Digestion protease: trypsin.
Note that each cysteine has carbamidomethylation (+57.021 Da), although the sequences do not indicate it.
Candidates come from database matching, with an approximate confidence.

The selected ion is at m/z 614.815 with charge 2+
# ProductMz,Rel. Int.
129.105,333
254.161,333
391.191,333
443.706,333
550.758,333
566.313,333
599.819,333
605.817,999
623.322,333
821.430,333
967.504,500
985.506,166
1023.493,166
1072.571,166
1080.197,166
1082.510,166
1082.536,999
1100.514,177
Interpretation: RPQPSGSKEDK (high)
Formula: C50H85N17O19 | Share of listed intensity explained: 56% | Backbone bonds with an ion: 6 of 10 | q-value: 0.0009 | Observed mass: 1227.615 Da | Residues the ladder does not order: R1-P2, Q3-S5, S7-K8
Fragment matches: 129.105 y_1-H2O, 254.161 b_2, 391.191 y_3, 566.313 b_5, 605.817 precursor-H2O++, 623.322 b_6, 821.430 b_8-NH3, 967.504 b_9, 1082.510 b_10